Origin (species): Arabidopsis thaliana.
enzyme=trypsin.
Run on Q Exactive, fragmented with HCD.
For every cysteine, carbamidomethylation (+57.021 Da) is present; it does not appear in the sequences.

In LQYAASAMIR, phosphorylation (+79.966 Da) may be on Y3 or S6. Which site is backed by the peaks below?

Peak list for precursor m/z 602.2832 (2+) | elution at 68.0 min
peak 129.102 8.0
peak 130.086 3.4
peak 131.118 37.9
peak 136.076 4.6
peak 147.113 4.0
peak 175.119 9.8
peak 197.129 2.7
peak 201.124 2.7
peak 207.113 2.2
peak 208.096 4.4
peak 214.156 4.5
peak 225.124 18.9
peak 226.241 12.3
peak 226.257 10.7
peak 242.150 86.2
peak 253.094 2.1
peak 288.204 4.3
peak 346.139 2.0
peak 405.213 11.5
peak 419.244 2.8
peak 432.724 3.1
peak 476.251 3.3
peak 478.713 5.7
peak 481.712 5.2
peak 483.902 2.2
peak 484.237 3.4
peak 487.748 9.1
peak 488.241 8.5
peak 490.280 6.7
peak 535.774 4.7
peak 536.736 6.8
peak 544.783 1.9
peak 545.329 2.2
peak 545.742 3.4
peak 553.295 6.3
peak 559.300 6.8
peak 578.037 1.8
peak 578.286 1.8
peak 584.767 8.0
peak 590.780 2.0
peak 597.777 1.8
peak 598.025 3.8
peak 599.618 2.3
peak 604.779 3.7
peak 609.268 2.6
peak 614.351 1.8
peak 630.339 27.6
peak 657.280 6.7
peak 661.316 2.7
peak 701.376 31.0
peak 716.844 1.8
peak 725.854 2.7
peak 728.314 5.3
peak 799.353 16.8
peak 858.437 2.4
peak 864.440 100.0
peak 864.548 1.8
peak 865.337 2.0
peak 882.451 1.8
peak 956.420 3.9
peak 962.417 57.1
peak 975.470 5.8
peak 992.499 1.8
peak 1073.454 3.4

Localization to S6 is in line with b3+ at 405.213, y5+ at 657.280 and y7+ at 799.353; localization to Y3 is not. The position is S6, as in LQYAAS(ph)AMIR.

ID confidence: 99%
Fragment matches:
ion	m/z
y1+	175.119
y2+	288.204
y3+	419.244
y4+	490.280
y5+	657.280
y6+	728.314
y7+	799.353
y8+	962.417
y8++	481.712
y9++	545.742
b2+	242.150
b3+	405.213
b4+	476.251
y5-H3PO4+	559.300
y6-H3PO4+	630.339
y7-H3PO4+	701.376
y8-H3PO4+	864.440
y8-H3PO4++	432.724
y9-H3PO4+	992.499
y9-NH3+	1073.454
y9-H2O++	536.736
b2-NH3+	225.124
a2+	214.156
parent-H3PO4++	553.295
Y immonium	136.076